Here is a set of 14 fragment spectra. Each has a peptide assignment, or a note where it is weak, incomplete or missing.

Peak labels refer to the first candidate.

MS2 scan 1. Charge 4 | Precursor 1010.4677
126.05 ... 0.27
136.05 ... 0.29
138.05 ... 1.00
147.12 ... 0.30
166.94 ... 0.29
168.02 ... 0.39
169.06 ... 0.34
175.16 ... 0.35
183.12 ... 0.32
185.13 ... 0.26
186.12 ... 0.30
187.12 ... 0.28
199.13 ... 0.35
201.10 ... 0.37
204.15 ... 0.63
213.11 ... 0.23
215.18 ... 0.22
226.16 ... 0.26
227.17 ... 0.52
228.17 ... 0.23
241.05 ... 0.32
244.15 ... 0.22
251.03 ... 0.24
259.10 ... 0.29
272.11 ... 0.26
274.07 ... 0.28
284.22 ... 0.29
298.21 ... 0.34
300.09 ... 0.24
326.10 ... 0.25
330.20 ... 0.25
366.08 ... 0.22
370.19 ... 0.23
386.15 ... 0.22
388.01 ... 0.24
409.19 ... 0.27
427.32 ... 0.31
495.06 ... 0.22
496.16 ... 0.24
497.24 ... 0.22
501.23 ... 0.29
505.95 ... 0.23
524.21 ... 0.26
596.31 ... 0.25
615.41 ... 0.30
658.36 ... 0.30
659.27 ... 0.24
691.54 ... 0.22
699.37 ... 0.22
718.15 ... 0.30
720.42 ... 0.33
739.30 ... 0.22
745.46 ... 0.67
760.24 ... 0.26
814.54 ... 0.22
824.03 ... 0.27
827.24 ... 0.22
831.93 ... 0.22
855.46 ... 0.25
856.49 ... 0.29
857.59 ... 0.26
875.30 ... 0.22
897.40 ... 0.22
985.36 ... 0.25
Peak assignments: none
Matches: unknown
Neutral mass: 4037.842 Da

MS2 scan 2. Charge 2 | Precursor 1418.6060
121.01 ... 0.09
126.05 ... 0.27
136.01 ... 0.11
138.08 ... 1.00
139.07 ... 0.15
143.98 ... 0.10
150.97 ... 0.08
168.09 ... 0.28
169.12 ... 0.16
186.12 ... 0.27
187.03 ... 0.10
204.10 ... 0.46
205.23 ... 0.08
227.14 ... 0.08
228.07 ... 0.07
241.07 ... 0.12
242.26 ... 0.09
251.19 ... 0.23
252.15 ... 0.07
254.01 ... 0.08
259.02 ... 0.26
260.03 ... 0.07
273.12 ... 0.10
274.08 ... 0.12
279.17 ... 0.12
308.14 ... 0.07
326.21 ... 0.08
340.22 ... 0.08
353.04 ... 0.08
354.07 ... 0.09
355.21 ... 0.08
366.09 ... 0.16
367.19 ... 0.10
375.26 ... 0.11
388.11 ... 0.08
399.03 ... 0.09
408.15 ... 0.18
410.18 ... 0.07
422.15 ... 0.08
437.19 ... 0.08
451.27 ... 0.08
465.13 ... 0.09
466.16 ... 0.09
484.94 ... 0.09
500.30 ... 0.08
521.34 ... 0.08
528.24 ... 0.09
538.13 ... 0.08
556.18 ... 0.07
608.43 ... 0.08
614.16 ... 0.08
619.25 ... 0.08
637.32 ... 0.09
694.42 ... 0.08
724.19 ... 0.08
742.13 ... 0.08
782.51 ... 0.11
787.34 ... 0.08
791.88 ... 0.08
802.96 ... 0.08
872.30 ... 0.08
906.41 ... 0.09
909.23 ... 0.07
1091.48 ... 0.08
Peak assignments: none
Matches: no reliable match
Neutral mass: 2835.197 Da

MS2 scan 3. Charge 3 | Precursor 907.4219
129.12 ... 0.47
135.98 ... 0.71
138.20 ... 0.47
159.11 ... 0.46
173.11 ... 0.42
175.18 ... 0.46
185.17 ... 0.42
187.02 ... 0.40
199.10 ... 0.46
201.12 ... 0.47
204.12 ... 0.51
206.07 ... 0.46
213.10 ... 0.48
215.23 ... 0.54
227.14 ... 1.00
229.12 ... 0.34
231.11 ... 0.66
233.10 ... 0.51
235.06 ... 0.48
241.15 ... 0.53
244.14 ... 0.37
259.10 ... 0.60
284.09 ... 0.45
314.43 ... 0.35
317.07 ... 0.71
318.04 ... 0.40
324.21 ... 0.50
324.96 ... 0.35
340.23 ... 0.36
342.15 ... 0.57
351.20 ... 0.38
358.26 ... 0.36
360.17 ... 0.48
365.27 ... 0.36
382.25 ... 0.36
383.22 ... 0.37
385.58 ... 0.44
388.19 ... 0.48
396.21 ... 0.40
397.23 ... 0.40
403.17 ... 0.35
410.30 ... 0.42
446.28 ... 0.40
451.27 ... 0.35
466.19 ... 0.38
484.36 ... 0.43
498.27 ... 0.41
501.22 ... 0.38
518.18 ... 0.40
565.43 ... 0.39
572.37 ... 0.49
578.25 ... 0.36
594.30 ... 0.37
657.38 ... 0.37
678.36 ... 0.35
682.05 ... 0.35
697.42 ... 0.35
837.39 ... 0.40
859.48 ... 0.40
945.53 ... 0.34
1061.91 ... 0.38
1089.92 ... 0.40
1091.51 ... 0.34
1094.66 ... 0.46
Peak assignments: none
Matches: none found
Neutral mass: 2719.244 Da

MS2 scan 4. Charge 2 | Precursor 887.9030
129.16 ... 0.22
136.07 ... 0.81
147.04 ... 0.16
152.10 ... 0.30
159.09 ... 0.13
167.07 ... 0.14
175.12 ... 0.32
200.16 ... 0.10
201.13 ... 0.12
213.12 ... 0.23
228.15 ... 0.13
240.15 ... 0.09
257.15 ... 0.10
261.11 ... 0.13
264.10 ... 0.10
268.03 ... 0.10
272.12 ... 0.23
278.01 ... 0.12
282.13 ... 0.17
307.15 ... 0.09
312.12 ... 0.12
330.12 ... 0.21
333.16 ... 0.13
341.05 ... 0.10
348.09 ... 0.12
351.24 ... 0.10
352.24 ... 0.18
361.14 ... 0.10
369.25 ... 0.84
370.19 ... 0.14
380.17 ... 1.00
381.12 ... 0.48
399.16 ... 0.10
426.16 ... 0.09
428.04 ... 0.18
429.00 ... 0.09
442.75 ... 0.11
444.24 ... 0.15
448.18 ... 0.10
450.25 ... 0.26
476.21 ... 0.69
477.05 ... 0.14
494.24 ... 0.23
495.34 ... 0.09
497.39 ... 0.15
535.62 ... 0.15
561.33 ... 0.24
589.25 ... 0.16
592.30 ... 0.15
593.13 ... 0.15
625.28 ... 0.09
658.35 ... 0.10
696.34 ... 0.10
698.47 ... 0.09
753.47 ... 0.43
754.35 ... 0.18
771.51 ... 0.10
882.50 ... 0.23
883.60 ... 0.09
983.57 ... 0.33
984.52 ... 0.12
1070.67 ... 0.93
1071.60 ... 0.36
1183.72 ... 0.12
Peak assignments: {"175.12": "y1", "213.12": "b2", "272.12": "y2", "282.13": "b3-H3PO4", "351.24": "y3-H2O", "352.24": "y3-NH3 or a3", "369.25": "y3", "370.19": "y3 iso1", "380.17": "b3", "494.24": "b5-H3PO4", "495.34": "b5-H3PO4 iso1", "497.39": "y4", "592.30": "b5 or y11++", "625.28": "y5", "696.34": "y6", "698.47": "y13++", "753.47": "y7", "754.35": "y7 iso1", "882.50": "y8", "883.60": "y8 iso1", "983.57": "y9", "984.52": "y9 iso1", "1070.67": "y10", "1071.60": "y10 iso1", "1183.72": "y11"}
Matches:
1. [Gln->pyro-Glu]-QTS[Phospho]PDISTEGAQKPPR - probable
Elemental formula: C71H116N21O30P; Mass error: -1.1 ppm; Explained intensity: 50%; Backbone bonds with an ion: 13 of 15; Neutral mass: 1773.791 Da; Order not shown by the fragments: Q1-T2, P4-D5

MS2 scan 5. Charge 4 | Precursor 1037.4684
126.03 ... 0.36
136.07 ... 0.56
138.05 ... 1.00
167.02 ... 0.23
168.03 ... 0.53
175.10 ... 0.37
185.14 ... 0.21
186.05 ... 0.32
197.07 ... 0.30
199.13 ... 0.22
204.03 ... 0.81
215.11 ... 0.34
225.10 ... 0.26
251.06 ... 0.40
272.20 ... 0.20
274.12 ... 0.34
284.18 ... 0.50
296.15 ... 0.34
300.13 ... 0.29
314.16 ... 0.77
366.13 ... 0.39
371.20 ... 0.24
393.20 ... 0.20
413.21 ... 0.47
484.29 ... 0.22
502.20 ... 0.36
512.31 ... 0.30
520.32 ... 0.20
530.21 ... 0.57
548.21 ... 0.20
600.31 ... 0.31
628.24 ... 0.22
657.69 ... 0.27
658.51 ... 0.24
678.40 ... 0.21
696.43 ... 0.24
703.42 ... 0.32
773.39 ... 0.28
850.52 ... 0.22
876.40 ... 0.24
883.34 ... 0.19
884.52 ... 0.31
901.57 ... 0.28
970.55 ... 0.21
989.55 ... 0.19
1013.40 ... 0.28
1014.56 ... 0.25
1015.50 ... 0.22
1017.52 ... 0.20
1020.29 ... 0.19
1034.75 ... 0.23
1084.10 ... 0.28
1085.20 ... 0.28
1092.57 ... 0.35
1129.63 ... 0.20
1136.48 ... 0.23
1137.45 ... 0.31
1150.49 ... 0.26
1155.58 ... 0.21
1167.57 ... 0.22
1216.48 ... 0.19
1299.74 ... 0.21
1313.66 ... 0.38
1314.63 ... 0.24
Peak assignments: none
Matches: none found
Neutral mass: 4145.844 Da

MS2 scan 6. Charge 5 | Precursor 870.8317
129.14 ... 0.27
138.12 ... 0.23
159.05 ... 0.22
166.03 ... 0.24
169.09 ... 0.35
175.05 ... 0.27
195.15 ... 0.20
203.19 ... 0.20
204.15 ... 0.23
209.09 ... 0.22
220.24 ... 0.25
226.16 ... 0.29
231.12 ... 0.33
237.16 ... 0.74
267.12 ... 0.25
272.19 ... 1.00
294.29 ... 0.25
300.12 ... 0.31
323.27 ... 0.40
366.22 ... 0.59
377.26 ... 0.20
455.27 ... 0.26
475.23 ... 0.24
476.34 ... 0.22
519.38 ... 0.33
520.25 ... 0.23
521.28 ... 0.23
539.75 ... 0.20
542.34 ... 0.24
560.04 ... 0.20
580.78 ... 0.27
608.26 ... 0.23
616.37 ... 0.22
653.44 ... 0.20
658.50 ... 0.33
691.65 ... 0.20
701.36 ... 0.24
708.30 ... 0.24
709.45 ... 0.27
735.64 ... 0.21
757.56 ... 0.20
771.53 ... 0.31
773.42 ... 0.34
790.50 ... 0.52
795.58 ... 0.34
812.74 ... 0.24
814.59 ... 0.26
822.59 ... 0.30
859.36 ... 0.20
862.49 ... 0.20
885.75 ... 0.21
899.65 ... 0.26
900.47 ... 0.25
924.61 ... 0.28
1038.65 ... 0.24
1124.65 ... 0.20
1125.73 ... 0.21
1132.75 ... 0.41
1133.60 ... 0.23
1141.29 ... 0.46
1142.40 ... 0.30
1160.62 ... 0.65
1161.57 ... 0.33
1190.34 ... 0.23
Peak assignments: none
Matches: no reliable match
Neutral mass: 4349.122 Da

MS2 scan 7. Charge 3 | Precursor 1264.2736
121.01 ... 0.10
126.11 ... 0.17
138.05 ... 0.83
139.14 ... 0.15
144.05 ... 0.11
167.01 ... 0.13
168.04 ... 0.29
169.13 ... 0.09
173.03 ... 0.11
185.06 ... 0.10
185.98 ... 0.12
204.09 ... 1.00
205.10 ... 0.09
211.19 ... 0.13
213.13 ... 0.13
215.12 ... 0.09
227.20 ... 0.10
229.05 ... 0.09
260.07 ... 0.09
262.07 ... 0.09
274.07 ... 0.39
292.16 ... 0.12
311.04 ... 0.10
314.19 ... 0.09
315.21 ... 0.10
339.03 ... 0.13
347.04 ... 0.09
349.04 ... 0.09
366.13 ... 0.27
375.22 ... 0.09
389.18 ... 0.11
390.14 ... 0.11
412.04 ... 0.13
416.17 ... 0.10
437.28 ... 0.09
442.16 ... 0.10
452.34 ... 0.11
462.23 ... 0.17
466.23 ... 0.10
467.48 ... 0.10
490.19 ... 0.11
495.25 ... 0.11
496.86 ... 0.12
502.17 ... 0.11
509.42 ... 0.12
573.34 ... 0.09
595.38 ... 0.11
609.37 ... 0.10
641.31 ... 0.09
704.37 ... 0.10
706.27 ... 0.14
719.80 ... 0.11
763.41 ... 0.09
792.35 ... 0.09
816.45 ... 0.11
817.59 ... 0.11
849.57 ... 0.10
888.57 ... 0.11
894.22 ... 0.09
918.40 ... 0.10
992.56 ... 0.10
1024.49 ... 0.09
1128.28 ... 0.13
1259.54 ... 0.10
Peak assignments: none
Matches: unknown
Neutral mass: 3789.799 Da

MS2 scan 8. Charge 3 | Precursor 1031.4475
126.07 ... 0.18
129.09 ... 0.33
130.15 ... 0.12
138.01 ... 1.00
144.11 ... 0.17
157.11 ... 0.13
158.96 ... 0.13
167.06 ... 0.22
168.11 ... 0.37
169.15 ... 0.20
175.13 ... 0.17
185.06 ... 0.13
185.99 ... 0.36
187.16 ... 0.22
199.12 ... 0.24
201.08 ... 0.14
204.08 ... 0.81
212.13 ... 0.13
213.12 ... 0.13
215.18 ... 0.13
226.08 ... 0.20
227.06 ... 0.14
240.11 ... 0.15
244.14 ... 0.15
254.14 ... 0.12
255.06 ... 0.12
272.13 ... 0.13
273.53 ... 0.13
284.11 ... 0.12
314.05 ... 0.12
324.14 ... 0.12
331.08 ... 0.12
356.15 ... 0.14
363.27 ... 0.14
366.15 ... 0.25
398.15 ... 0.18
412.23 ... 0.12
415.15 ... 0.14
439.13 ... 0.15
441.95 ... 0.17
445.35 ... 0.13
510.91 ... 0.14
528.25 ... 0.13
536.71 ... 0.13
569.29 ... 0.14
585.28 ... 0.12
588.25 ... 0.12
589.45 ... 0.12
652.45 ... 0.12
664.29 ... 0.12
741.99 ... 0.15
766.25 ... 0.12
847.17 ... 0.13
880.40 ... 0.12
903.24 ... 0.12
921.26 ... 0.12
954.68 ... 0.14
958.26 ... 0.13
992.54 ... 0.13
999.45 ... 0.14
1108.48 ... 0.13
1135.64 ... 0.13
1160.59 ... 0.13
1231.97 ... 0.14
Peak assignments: none
Matches: unassigned
Neutral mass: 3091.321 Da

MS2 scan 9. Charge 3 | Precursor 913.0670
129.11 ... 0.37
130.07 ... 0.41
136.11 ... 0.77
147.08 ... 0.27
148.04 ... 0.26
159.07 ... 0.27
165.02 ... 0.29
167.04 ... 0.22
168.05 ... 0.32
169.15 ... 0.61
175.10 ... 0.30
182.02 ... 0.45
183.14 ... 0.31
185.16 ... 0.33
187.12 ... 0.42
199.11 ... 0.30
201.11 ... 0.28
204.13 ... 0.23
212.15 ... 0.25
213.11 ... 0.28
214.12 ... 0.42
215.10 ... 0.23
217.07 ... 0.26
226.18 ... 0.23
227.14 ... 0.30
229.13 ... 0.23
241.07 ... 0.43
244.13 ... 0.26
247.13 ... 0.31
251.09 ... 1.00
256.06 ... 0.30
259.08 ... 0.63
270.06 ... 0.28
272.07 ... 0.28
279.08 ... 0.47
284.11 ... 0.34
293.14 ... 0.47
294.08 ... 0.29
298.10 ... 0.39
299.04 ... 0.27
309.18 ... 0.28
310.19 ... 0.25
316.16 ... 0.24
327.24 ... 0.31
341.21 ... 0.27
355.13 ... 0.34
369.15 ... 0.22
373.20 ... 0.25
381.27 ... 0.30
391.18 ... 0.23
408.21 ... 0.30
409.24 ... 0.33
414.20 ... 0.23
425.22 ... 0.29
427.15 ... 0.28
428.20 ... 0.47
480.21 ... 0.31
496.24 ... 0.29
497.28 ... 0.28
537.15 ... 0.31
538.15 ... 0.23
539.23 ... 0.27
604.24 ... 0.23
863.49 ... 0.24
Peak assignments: none
Matches: no peptide assigned
Neutral mass: 2736.179 Da

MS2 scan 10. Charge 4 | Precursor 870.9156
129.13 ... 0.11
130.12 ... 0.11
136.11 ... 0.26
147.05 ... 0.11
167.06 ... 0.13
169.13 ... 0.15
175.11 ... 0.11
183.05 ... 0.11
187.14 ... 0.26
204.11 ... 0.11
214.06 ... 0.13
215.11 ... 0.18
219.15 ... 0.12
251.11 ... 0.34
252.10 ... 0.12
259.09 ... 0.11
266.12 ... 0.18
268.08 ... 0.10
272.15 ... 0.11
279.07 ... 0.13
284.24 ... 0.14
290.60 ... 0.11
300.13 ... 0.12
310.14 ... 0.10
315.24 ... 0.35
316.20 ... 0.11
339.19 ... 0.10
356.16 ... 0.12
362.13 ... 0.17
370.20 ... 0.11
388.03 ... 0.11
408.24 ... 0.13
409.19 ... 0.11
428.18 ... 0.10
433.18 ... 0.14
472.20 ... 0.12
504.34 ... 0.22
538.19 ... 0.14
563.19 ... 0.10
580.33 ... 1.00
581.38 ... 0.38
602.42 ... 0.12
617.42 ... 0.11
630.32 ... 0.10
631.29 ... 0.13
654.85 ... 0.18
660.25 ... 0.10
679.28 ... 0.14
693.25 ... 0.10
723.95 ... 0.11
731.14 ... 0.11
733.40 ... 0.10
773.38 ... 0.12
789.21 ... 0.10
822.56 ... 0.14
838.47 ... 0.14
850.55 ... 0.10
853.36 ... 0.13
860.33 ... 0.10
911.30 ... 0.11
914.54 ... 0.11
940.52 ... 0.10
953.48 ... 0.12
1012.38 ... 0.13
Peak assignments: none
Matches: unidentified
Neutral mass: 3479.633 Da

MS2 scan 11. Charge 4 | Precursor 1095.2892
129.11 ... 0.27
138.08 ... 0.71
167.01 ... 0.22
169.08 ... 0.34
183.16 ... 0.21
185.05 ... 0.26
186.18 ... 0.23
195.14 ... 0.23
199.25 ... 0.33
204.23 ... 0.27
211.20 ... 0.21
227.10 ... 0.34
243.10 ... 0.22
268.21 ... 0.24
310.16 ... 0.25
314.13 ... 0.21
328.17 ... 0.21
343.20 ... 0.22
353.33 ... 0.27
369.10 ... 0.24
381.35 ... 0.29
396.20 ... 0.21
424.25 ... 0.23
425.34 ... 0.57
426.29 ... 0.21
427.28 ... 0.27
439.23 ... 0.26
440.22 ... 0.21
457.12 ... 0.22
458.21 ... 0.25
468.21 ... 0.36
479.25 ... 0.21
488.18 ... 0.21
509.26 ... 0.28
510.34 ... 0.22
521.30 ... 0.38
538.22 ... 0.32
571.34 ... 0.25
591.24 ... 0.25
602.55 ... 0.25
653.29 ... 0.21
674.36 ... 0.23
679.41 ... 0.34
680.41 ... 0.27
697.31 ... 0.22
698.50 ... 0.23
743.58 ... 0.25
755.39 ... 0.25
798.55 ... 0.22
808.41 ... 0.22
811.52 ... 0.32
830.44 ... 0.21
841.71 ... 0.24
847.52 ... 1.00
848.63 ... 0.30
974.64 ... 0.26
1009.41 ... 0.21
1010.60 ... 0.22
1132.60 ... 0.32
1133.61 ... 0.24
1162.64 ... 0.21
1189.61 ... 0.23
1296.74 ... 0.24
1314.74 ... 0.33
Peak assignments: none
Matches: unassigned
Neutral mass: 4377.128 Da

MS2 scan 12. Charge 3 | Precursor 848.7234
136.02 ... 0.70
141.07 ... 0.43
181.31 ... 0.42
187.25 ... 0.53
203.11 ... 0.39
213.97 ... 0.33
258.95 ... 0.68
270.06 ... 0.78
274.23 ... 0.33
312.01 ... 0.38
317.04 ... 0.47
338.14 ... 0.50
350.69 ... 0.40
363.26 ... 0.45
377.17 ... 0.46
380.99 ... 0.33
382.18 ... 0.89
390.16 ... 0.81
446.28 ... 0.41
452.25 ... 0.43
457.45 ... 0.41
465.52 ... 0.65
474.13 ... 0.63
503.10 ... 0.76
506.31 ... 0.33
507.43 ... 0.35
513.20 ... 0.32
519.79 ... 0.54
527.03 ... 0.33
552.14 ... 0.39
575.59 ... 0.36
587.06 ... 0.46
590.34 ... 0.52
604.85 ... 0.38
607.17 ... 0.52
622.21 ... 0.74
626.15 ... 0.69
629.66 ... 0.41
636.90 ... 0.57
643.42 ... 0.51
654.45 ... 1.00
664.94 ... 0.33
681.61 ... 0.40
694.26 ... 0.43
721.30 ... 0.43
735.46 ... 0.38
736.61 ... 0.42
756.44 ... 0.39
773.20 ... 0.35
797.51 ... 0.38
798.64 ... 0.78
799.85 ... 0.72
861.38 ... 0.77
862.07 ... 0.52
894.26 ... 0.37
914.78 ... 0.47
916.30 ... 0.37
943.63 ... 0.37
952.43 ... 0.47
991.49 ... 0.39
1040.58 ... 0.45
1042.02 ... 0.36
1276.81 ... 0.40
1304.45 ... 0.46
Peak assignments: none
Matches: unknown
Neutral mass: 2543.148 Da

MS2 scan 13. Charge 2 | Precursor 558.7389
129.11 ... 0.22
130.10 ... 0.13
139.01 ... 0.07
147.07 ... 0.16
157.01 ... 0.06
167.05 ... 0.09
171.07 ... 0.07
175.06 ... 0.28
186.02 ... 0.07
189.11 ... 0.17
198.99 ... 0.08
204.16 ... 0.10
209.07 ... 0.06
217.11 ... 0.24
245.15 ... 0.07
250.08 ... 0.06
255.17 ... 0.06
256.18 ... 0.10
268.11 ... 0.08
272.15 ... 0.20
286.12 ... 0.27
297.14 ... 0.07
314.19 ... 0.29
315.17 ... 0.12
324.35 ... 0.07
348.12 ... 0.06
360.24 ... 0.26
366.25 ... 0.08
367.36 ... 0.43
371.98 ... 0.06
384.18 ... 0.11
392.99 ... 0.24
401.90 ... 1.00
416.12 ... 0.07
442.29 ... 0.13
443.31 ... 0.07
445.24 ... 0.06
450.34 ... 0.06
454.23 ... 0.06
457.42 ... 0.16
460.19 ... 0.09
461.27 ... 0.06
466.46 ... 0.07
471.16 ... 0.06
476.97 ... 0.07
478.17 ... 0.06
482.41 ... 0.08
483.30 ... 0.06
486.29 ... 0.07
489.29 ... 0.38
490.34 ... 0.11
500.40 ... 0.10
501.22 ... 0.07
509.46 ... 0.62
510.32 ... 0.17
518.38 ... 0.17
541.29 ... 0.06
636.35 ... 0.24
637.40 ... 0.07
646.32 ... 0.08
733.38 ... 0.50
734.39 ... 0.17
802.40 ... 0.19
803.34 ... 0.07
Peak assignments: {"175.06": "y1", "189.11": "a2", "198.99": "b2-H2O", "217.11": "b2", "286.12": "b3-H3PO4", "367.36": "y6++", "384.18": "b3", "401.90": "y7-H3PO4++", "509.46": "precursor-H3PO4++", "636.35": "y5", "637.40": "y5 iso1", "733.38": "y6", "734.39": "y6 iso1", "802.40": "y7-H3PO4", "803.34": "y7-H3PO4 iso1"}
Matches:
1. SES[Phospho]PGSFK[Acetyl]R - probable
Elemental formula: C44H70N13O19P; Mass error: -1.4 ppm; Explained intensity: 46%; Backbone bonds with an ion: 4 of 8; Neutral mass: 1115.463 Da; Order not shown by the fragments: S1-E2, G5-K8

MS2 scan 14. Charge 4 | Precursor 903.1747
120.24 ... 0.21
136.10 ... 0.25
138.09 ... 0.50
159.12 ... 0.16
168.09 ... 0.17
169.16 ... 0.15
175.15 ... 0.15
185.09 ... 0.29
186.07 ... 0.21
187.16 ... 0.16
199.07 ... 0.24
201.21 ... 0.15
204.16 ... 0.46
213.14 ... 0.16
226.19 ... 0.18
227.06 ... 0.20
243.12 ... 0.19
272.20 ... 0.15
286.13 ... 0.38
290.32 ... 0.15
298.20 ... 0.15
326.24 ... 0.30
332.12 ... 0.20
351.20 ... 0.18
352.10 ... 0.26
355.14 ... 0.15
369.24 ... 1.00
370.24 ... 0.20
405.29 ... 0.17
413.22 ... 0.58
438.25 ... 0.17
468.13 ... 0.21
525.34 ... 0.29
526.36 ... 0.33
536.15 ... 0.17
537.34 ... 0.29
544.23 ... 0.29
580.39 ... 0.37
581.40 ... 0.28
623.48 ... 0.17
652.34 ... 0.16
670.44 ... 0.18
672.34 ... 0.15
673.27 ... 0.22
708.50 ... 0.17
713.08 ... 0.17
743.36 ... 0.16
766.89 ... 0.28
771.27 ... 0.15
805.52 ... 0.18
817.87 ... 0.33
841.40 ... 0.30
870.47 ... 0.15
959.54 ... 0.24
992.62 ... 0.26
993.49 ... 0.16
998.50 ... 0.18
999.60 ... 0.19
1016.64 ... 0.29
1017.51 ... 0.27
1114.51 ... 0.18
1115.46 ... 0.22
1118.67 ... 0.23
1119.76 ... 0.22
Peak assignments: none
Matches: unidentified
Neutral mass: 3608.670 Da

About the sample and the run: This sample is of Mus musculus origin. The mass spectrometer was Orbitrap Fusion Lumos. Fragment tolerance: 0.5 m/z.